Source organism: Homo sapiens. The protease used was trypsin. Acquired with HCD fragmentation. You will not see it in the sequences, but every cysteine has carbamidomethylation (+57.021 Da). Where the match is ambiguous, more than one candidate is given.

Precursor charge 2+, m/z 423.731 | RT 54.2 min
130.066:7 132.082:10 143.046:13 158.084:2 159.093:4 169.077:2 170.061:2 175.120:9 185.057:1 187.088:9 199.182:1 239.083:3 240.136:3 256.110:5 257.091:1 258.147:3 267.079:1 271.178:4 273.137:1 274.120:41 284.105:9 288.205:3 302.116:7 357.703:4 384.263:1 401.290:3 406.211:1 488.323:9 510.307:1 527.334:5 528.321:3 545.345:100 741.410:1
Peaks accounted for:
| m/z | ion |
|---|---|
| 175.120 | y1 |
| 288.205 | y2 |
| 401.290 | y3 |
| 488.323 | y4 |
| 545.345 | y5 |
| 302.116 | b2 |
| 271.178 | y2-NH3 |
| 384.263 | y3-NH3 |
| 527.334 | y5-H2O |
| 528.321 | y5-NH3 |
| 357.703 | y6-NH3++ |
| 284.105 | b2-H2O |
| 274.120 | a2 |
| 240.136 | internal GSL-H2O |
| 258.147 | internal GSL |
| 159.093 | Imm-W |
Call: N(deam)WGSLLR (confidence 99%)
Modified residues: deamidation on N1
Chemical formula: C38H59N11O11
Theoretical neutral mass: 845.4396 Da
Explained intensity: 77%
Cleavages seen: 5 of 6
Protein match: Microprocessor complex subunit DGCR8 (DGCR8, Q8WYQ5)
Location: 690-696
Taxon: Homo sapiens
Observed mass: 845.447 Da
Stretches of unproven order: N1-W2